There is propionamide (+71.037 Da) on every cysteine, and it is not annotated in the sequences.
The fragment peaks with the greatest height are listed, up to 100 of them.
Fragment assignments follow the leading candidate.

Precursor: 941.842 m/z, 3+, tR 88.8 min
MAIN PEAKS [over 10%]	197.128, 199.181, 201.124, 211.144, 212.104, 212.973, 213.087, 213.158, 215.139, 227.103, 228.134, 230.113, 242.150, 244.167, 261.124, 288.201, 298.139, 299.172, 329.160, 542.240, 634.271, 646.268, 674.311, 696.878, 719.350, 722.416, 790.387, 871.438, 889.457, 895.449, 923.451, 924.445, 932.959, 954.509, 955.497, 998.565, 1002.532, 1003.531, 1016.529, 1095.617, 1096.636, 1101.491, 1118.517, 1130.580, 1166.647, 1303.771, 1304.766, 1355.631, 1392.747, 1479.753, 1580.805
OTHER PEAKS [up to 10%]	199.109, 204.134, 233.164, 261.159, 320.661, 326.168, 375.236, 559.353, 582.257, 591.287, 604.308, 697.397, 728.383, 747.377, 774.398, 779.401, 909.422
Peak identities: y12 = 1392.747, y9 = 1095.617, y10 = 1166.647, int(PEA) = 298.139, int(GLA) = 242.150, b3 = 329.160, b9 = 889.457, y12(2+) = 696.878, y6 = 722.416, b8 = 790.387, b7 = 719.350, y8 = 998.565, int(GGLA) = 299.172, b9-18 = 871.438, b10 = 1002.532, int(GGL) = 228.134, y3 = 375.236, y5 = 559.353
Leading candidate: AAWYGGLAVLLQTSPEAPYIYALLSR
Confidence: confident, 99%
Alternatives: -
PTMs: none; Monoisotopic mass: 2822.5007 Da; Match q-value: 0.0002; From protein: Dipeptidyl peptidase 3 (DPP3, A0AAA9T7D8); Protein's organism: Bos taurus; Observed mass: 2822.504 Da

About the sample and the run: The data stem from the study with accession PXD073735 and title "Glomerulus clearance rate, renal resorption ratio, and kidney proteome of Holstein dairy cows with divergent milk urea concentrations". Sample source (organism): Bos taurus. Sample conditions: strain: German Holstein; material: kidney cortex and medulla; medium: total mixed ration, 15% crude protein. Peptides were produced with trypsin as the protease. Instrument | Q Exactive HF.